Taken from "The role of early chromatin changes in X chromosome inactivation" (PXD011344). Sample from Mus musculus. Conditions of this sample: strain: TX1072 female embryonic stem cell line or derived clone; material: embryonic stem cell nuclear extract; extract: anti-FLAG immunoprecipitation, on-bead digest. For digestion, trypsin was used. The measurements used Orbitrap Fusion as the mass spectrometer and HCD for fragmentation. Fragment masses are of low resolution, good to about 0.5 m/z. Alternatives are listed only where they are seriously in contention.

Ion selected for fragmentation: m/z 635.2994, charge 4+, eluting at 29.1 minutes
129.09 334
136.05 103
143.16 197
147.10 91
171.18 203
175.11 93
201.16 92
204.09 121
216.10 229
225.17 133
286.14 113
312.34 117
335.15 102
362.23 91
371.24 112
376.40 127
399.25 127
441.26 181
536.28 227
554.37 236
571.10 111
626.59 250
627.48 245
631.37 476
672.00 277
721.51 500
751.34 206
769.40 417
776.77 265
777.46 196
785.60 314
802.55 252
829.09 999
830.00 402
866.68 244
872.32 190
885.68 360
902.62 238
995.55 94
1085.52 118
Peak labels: {"129.09": "y1-H2O", "136.05": "immonium Y", "147.10": "y1", "204.09": "y2", "225.17": "b2", "335.15": "y3", "441.26": "b4", "536.28": "b5-H2O", "554.37": "b5", "672.00": "y11^2", "721.51": "y12^2", "751.34": "b7-H2O", "769.40": "b7", "785.60": "y13^2", "829.09": "y14^2", "885.68": "y15^2", "1085.52": "y9"}
Rank 1: SHESISQLSQVEQSKDYQEMGK
P(correct): 99%
Runners-up: none
Elemental formula: C105H168N30O41S; Theoretical neutral mass: 2537.1704 Da; Backbone bonds with an ion: 12 of 21; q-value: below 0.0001; Source protein: Solute carrier family 4 (anion exchanger), member 1, adaptor protein (Slc4a1ap, E9PX68); Location: 651-672; Species: Mus musculus; Stretches of unproven order: S1-H2, E3-S4, S6-Q7, E12-Q13, S14-E19